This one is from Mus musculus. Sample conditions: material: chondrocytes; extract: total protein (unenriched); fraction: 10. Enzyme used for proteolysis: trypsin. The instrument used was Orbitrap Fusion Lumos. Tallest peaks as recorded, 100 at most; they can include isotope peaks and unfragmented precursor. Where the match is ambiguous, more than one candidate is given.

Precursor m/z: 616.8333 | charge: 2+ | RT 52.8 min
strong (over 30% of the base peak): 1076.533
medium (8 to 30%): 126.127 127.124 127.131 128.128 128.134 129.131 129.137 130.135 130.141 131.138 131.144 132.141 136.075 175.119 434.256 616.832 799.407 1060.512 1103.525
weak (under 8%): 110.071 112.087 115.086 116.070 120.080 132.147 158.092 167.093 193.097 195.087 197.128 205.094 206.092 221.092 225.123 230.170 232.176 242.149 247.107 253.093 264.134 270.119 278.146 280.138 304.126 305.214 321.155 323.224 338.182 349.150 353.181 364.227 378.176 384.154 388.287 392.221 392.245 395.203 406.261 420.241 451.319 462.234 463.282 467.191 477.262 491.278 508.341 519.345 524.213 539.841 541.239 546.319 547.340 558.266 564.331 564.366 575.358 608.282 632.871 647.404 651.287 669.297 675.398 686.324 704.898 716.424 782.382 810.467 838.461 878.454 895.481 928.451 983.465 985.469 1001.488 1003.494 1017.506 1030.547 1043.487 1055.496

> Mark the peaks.
128.134	tag reporter
129.131	tag reporter
130.141	tag reporter
130.135	tag reporter
128.128	tag reporter
129.137	tag reporter
131.138	tag reporter
131.144	tag reporter
132.141	tag reporter
126.127	tag reporter
127.124	tag reporter
127.131	tag reporter
136.075	imm(Y)
799.407	y6
616.832	p 2+
175.119	y1
434.256	b1
675.398	b3
547.340	b2
541.239	y4-NH3
158.092	y1-NH3
378.176	y3-NH3
895.481	b5
321.155	y2-NH3
558.266	y4
305.214	intact tag
686.324	y5
395.203	y3
669.297	y5-NH3
406.261	a1
838.461	b4
338.182	y2
349.150	int QYG
112.087	imm(R-NH3)
384.154	int YGY
647.404	a3
519.345	a2
878.454	b5-NH3
810.467	a4
462.234	int IQYG
132.147	tag reporter
782.382	y6-NH3

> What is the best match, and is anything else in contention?
(+304.21)-EIQYGYR
Estimated confidence: 0.99